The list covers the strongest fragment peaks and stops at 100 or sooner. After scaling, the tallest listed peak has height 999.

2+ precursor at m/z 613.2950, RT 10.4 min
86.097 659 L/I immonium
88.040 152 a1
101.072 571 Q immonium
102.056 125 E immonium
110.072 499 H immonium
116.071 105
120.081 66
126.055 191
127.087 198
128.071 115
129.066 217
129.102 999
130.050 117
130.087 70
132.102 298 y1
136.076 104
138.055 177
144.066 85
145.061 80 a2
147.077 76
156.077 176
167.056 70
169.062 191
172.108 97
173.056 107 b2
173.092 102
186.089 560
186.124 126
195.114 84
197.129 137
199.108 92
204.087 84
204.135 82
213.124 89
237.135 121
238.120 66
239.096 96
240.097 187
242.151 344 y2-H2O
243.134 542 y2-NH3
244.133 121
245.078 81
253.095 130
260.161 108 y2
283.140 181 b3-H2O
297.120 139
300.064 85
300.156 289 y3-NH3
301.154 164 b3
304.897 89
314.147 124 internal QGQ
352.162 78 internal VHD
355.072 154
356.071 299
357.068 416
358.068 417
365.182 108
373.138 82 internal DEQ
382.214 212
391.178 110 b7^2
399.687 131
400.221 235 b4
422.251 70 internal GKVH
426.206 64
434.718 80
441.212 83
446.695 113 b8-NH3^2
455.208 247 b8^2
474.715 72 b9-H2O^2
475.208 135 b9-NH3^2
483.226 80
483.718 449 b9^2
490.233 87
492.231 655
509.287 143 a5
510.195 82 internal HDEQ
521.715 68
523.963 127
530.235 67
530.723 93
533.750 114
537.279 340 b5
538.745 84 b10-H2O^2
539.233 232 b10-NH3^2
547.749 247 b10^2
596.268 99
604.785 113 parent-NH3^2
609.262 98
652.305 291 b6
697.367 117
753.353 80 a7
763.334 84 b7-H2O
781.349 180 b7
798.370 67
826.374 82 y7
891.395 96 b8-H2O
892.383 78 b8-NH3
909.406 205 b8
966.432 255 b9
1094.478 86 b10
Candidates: {"DGKVHDEQGQL": 0.99}
Formula: C50H80N16O20
Monoisotopic mass: 1224.5735 Da
Matched intensity: 48%
Protein's organism: Hermetia illucens
Neutral mass: 1224.575 Da

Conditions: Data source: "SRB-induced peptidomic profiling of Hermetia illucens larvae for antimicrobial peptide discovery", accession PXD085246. Organism(s): Hermetia illucens. Whole larvae collected 24 h after injection were ground in liquid nitrogen and lysed in 8 M urea with protease inhibitor, sonicated and centrifuged; peptides were collected by ultrafiltration and analysed by EASY-nLC 1200 nanoLC-MS/MS on a Q Exactive HF-X. Sample conditions: material: whole larvae; time: fifth-instar larvae, 24 h after challenge; treatment: untreated control; extract: 8 M urea lysate, ultrafiltration filtrate (peptides). The peptides were not produced by a protease digestion step. The measurements used Q Exactive HF-X as the mass spectrometer and HCD for fragmentation.